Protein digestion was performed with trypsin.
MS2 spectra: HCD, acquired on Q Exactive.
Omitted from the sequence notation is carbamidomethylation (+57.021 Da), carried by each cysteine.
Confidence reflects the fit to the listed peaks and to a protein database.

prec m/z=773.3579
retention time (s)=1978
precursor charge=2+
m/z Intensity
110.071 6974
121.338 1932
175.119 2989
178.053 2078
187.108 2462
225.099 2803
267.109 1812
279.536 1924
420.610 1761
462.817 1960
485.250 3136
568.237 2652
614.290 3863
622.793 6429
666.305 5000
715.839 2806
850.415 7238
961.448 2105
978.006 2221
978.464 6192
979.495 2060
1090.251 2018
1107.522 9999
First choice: DVSHEQHVEFYR - confident
Modifications: none; Elemental formula: C68H96N20O22; Monoisotopic mass: 1544.7008 Da; Mass error: +0.3 ppm; Precursor neutral mass: 1544.701 Da; Order not shown by the fragments: H7-V8, F10-Y11
Identified fragments:
- 175.119: y1
- 485.250: y3
- 614.290: y4
- 850.415: y6
- 978.464: y7
- 1107.522: y8
- 622.793: y9^2
- 666.305: y10^2
- 715.839: y11^2
- 568.237: b5
- 961.448: y7-17
- 187.108: a2
- 225.099: SH internal
- 267.109: HE internal
- 110.071: imm(H)